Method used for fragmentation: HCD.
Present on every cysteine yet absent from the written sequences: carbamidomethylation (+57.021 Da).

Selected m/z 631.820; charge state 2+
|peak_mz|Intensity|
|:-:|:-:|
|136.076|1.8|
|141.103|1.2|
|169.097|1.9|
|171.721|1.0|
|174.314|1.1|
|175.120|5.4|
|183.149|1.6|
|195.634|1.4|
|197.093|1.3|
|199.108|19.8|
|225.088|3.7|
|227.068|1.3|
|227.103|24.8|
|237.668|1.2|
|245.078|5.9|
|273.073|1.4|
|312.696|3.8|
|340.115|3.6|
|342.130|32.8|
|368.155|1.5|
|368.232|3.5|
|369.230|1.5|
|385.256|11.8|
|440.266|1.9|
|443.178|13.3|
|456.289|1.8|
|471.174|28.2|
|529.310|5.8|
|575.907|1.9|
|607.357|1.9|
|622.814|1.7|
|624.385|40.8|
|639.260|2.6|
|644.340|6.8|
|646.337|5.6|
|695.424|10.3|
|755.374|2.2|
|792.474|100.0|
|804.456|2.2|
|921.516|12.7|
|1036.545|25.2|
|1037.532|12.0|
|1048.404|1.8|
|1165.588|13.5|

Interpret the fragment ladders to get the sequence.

For precursor m/z 631.820 and charge 2+: neutral mass 1261.625 Da.

y-ion series, C-terminus onward, starting at 19.018 (water plus a proton):
y1 175.120: +156.102 = R
y3 385.256: +210.136 = a gap consistent with L/I + P
y4 456.289: +71.033 = A
y6 624.385: +168.096 = a gap consistent with A + P
y7 695.424: +71.039 = A
y8 792.474: +97.050 = P
y9 921.516: +129.042 = E
y10 1036.545: +115.029 = D
y11 1165.588: +129.043 = E
Gap between the last y ion and the whole peptide (MH+): 97.04 = P

Starting from a proton (1.007), the b series reads from the N-terminus:
b2 227.103: +226.096 = a gap consistent with E + P
b3 342.130: +115.027 = D
b4 471.174: +129.044 = E
b6 639.260: +168.086 = a gap consistent with A + P

Sequence with mass gaps: PEDEPA[168.096]A[210.136]R.

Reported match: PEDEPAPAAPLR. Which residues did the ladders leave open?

PA weighs 168.090, for the gap of 168.096.
PL weighs 210.137, for the gap of 210.136.
Calculated mass 1261.630 Da; observed 1261.625 Da.

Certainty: 0.90
Peak labels: 141.103 -> int(PA-CO), 169.097 -> int(PA), 175.120 -> y1, 199.108 -> a2, 227.068 -> int(ED-H2O), 227.103 -> b2, 245.078 -> int(ED), 312.696 -> y6(2+), 342.130 -> b3, 368.232 -> y3-NH3, 385.256 -> y3, 443.178 -> a4, 456.289 -> y4, 471.174 -> b4, 607.357 -> y6-NH3, 622.814 -> precursor-H2O(2+), 624.385 -> y6, 639.260 -> b6, 695.424 -> y7, 792.474 -> y8, 921.516 -> y9, 1036.545 -> y10, 1165.588 -> y11